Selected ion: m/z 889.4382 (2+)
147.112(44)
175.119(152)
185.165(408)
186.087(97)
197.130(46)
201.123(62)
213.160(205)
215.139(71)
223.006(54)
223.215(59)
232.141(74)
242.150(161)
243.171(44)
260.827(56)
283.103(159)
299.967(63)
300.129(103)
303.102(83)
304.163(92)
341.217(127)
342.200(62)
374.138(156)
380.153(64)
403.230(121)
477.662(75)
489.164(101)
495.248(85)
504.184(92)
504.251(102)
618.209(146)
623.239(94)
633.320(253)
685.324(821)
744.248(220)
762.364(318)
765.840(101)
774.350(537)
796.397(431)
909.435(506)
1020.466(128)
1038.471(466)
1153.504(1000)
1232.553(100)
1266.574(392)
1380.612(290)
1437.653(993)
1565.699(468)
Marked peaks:
ion	m/z
y9	1153.504
y12	1437.653
y13-H2O(2+)	774.350
y7	909.435
y13	1565.699
y8	1038.471
a2	185.165
y10	1266.574
y6	762.364
y5	633.320
b2	213.160
IQ internal	242.150
y1	175.119
y8-H2O	1020.466
b3	341.217
y3	403.230
QGN internal	300.129
QG internal	186.087
y2	304.163
Top hit: VIQGNLDEFETEVER
Match confidence: 99%
Elemental formula: C76H120N20O29
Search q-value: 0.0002
Observed mass: 1776.862 Da
Residues the ladder does not order: V1-I2, G4-N5, T11-E12

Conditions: Sample: Arabidopsis thaliana. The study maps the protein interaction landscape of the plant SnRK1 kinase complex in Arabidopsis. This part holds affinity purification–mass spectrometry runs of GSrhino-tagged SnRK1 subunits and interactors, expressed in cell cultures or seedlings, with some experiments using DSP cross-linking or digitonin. GSrhino tag affinity purification on IgG magnetic beads from total protein extracts (some with DSP cross-linking or digitonin, or TAP), on-bead or in-solution Trypsin/Lys-C digestion, label-free LC-MS/MS on LTQ Orbitrap Velos or Q Exactive. The digestion used trypsin.